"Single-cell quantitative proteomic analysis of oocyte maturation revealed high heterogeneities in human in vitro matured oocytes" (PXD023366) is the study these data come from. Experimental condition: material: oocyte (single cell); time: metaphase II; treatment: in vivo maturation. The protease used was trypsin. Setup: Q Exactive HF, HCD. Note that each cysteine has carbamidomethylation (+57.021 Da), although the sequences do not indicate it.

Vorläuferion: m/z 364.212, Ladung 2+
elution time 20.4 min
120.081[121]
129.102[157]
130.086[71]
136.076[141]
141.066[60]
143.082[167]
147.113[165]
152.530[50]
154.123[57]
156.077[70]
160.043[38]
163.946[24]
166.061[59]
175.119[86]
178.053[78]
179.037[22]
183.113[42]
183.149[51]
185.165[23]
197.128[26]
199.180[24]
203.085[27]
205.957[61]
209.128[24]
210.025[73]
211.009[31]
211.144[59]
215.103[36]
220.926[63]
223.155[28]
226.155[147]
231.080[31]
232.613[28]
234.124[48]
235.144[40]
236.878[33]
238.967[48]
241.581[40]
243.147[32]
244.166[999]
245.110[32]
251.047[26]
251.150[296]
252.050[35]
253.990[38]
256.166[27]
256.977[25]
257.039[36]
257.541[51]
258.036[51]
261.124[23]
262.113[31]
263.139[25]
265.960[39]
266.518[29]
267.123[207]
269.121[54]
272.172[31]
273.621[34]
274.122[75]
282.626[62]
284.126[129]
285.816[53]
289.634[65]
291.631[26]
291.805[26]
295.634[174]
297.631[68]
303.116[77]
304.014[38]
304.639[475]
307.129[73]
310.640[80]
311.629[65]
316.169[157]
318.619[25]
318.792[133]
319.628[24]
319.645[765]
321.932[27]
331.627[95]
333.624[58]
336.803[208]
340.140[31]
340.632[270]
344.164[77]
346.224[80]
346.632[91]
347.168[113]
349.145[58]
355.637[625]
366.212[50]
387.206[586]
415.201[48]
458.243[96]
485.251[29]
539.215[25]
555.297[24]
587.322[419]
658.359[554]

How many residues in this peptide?
The peptide is 7 residues long.

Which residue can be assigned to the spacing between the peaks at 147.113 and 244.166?
The difference is 97.053, which corresponds to proline (P), residue mass 97.053.

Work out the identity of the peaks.
m/z 147.113: y1
m/z 244.166: y2
m/z 143.082: b2
m/z 274.122: b3
m/z 387.206: b4
m/z 129.102: y1-H2O
m/z 130.086: y1-NH3
m/z 226.155: y2-H2O

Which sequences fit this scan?
AAMIPPK (confidence 90%)

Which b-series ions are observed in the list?
b2, b3 and b4.